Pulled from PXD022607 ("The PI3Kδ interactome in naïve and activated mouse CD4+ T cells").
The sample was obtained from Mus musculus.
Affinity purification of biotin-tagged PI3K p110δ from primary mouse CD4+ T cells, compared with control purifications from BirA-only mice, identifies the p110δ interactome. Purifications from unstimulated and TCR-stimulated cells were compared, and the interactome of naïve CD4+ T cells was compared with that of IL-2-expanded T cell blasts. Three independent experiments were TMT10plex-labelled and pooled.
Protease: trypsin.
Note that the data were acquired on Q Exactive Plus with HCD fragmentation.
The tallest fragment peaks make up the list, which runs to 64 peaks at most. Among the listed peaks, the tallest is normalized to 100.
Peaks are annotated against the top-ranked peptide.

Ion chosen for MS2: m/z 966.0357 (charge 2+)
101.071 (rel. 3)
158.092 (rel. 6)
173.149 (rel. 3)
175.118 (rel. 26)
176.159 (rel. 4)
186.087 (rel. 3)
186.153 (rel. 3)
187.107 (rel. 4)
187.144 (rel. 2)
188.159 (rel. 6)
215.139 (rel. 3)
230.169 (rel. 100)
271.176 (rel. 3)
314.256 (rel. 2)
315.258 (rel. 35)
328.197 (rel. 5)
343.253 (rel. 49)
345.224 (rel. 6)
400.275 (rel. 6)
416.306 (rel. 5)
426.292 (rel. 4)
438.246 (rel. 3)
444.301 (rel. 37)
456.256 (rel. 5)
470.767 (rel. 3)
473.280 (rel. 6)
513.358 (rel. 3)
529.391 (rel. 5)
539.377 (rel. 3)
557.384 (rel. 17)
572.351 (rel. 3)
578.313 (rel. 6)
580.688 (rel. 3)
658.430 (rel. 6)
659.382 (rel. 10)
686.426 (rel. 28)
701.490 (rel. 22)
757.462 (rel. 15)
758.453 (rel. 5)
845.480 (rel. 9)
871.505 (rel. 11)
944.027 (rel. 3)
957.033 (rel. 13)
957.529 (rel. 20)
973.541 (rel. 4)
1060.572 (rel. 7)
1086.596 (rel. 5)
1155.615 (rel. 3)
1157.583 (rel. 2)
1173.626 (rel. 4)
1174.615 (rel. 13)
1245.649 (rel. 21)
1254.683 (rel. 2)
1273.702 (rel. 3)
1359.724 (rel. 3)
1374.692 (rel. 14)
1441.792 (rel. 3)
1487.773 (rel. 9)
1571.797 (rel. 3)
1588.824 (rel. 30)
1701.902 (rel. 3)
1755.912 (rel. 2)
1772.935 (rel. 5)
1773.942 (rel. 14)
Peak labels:
175.12  y1
345.22  y3
473.28  y4
572.35  y5
659.38  y6
758.45  y7
845.48  y8
973.54  y9
1060.57  y10
1174.62  y11
1245.65  y12
1374.69  y13
1487.77  y14
1588.82  y15
343.25  b1
444.30  b2
557.38  b3
686.43  b4
757.46  b5
871.51  b6
1086.60  b8
1173.63  b9
1359.72  b11
158.09  y1-NH3
271.18  y2-NH3
328.20  y3-NH3
456.26  y4-NH3
1157.58  y11-NH3
1571.80  y15-NH3
426.29  b2-H2O
539.38  b3-H2O
1155.62  b9-H2O
1254.68  b10-H2O
315.26  a1
416.31  a2
529.39  a3
658.43  a4
957.03  p-H2O^2
957.53  p-NH3^2
186.09  internal AN
187.11  internal SV
187.14  internal TL-CO
215.14  internal TL
101.07  immonium Q
230.17  tag ion
Shortlist:
- (tmt)-ITLEANSQSVSVQGIR: 99%
Molecular formula: C79[13C]4H144N23[15N]O28; Share of listed intensity explained: 85%; Organism: Mus musculus; Neutral mass: 1930.057 Da